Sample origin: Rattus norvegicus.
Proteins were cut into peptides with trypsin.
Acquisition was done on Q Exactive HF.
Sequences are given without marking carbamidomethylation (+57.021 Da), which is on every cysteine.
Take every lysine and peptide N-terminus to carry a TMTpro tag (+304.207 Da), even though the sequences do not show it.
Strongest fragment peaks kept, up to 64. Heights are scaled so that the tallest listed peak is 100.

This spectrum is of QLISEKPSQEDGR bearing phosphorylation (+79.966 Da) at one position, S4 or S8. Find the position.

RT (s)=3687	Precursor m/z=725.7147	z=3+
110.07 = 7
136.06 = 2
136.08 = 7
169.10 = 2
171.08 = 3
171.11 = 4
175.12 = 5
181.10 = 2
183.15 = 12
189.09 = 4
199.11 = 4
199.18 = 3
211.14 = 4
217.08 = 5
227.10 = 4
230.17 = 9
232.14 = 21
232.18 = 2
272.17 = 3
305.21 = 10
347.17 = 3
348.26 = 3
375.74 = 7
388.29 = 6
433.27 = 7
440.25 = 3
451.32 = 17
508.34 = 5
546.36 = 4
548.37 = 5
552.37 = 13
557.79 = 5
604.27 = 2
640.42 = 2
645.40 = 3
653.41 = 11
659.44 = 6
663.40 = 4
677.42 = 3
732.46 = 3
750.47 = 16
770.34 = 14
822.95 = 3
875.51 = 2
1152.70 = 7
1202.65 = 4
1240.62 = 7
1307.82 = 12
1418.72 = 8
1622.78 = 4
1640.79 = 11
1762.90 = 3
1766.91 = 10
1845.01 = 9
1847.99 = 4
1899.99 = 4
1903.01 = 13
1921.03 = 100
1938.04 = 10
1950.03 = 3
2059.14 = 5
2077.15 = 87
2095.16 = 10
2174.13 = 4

On the basis of b5 at 875.51 and b6 at 1307.82, the site that fits is S8, not S4. Site = S8; peptide = QLISEKPS[+79.9663]QEDGR.

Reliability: 0.99
Assigned peaks: y1 = 175.12 | y2 = 232.14 | whole tag = 305.21 | y3 = 347.17 | b1 = 433.27 | b2 = 546.36 | y5 = 604.27 | b3 = 659.44 | y7-H3PO4 = 770.34 | y12-H3PO4^2 = 822.95 | b5 = 875.51 | y8-H3PO4 = 1202.65 | b6 = 1307.82 | y10-H3PO4 = 1418.72